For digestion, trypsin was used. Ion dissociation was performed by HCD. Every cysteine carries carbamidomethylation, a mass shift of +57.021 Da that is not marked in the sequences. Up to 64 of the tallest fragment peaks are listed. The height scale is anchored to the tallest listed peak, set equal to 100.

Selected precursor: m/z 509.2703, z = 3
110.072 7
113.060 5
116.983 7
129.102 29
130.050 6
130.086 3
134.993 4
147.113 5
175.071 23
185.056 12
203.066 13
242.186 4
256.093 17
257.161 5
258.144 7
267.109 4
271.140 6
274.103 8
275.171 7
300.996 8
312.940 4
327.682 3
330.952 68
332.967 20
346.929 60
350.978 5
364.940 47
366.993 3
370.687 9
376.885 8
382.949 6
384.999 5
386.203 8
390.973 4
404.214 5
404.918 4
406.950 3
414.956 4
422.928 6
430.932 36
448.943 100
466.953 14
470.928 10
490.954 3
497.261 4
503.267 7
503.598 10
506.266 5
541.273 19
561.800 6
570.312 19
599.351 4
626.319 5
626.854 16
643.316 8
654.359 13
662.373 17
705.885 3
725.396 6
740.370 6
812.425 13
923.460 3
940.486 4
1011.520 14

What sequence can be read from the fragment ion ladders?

Precursor m/z = 509.2703, charge = 3+, neutral mass = 1524.789 Da.

y series, read from the C-terminus, beginning at water plus a proton (19.018):
y1 147.113: +128.095 = K
y2 275.171: +128.058 = Q
y3 404.214: +129.043 = E
y4 541.273: +137.059 = H
y5 654.359: +113.086 = L/I
y6 725.396: +71.037 = A
y7 812.425: +87.029 = S
y8 940.486: +128.061 = Q
y9 1011.520: +71.034 = A
Gap from the last y ion to MH+: 514.28 = residues left unassigned

b ions, from the N-terminus, starting at a proton (1.007):
b2 203.066: +202.059 = maybe A + M, or D + S; order not shown
b3 274.103: +71.037 = A

Joining the ladders at b 274.103 and y 1011.520: 241.18 = maybe K + L/I; order not shown

Sequence with mass gaps: {202.059}A{241.18}AQSALHEQK. L is written for L/I.

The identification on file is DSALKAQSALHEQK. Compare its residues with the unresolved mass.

The gap of 202.059 is DS, calculated 202.059.
The gap of 241.18 is LK, calculated 241.179.
Total: 1524.790 Da calculated, 1524.789 Da from the precursor.

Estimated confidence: very high, 99%
Labelled peaks: 110.07 [immonium H], 129.10 [y1-H2O], 130.09 [y1-NH3], 147.11 [y1], 175.07 [a2], 185.06 [b2-H2O], 203.07 [b2], 256.09 [b3-H2O], 257.16 [y2-H2O], 258.14 [b5++], 271.14 [y4++], 274.10 [b3], 275.17 [y2], 327.68 [y5++], 386.20 [y3-H2O], 404.21 [y3], 470.93 [y13+++], 497.26 [y9-H2O++], 503.27 [p-H2O+++], 503.60 [p-NH3+++], 506.27 [y9++], 541.27 [y4], 561.80 [b11++], 570.31 [y10++], 626.32 [b12++], 626.85 [y11++], 654.36 [y5], 662.37 [y12++], 705.89 [y13++], 725.40 [y6], 812.43 [y7], 923.46 [y8-NH3], 940.49 [y8], 1011.52 [y9]